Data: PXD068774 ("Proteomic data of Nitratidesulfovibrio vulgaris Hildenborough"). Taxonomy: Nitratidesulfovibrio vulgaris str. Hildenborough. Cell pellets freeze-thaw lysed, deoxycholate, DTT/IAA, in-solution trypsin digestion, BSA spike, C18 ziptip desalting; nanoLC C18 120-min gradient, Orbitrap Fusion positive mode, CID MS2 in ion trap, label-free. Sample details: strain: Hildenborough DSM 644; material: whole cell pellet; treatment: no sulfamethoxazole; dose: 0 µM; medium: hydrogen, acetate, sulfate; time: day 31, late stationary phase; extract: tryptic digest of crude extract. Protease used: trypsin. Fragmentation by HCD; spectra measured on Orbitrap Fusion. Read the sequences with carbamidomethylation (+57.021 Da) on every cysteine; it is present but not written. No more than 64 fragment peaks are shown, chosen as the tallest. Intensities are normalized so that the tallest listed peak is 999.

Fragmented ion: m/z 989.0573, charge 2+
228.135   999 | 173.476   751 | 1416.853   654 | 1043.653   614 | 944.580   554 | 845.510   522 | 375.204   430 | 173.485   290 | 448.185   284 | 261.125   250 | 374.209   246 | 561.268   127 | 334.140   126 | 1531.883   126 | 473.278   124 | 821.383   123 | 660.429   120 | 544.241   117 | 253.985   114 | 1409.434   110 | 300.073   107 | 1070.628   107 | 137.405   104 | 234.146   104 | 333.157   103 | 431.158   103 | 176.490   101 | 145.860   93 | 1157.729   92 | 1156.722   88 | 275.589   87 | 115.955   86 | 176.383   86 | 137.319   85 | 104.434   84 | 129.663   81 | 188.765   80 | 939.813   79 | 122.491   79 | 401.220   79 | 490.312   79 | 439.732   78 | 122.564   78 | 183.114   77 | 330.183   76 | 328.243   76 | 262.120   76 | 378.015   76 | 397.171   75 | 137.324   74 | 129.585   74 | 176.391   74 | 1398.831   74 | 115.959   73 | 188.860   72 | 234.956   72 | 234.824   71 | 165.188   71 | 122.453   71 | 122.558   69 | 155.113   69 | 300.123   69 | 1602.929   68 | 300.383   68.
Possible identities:
* INFADPYIVVGQTVLLSK (firm)
Elemental formula: C93H149N21O26
Precursor error: +0.9 ppm
Share of listed intensity explained: 59%
Bond coverage: 10 of 17
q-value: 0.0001
Precursor neutral mass: 1976.100 Da
Residues whose order the peaks leave open: I1-N2, P6-Y7, G11-Q12, T13-L16, S17-K18
Fragment matches: 228.14 b2; 234.15 y2; 261.13 internal-PY; 262.12 internal-NF; 333.16 internal-NFA; 334.14 internal-FAD; 374.21 internal-PYI; 375.20 b3; 448.19 internal-NFAD; 473.28 internal-PYIV; 544.24 b5-NH3; 561.27 b5; 660.43 y6; 821.38 b7; 845.51 y8; 944.58 y9; 1043.65 y10; 1156.72 y11; 1157.73 y11 isotope; 1398.83 y13-H2O; 1416.85 y13; 1531.88 y14; 1602.93 y15